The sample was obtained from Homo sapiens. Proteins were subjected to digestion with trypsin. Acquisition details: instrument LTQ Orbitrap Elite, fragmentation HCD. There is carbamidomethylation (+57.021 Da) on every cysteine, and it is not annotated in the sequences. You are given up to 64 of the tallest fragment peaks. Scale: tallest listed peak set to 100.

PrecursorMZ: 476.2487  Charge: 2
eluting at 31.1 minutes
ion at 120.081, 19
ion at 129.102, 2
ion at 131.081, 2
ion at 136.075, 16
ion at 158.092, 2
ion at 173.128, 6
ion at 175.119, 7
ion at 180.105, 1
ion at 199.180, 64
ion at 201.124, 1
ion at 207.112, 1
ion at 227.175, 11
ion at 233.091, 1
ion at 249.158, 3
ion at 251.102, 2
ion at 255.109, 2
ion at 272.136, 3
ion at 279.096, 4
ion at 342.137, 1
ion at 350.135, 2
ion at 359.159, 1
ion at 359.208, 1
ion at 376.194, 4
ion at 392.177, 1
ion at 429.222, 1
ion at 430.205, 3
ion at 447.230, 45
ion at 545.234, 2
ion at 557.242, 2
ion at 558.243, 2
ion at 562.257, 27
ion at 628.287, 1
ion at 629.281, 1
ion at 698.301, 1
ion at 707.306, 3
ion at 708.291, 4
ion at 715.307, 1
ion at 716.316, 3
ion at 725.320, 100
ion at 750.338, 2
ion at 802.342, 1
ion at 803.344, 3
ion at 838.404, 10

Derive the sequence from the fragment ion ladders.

The neutral mass calculated from the precursor m/z 476.2487 and charge 2+ is 950.483 Da.

y-ion series, C-terminus onward, starting at 19.018 (water plus a proton):
y1 175.119: +156.101 = R
y3 376.194: +201.075 = a gap (could be N + S, in either order)
y4 447.230: +71.036 = A
y5 562.257: +115.027 = D
y6 725.320: +163.063 = Y
y7 838.404: +113.084 = L/I
Difference between MH+ and the last y ion: 113.09 = L/I

The steps fix LLYDA[201.075 Da]R, where a mass stands for residues that they leave open. L stands for leucine or isoleucine, which have the same mass.

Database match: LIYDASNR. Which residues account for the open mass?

201.075 = SN (calculated 201.075)
Calculated mass 950.482 Da; observed 950.483 Da.

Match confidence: 99%
Matched peaks:
y1: 175.119
y3: 376.194
y4: 447.230
y5: 562.257
y6: 725.320
y7: 838.404
b2: 227.175
y1-NH3: 158.092
y2-NH3: 272.136
y4-H2O: 429.222
y4-NH3: 430.205
y5-NH3: 545.234
y6-H2O: 707.306
y6-NH3: 708.291
a2: 199.180
internal-YD-CO: 251.102
internal-YD: 279.096
internal-YDA: 350.135
imm(Y): 136.075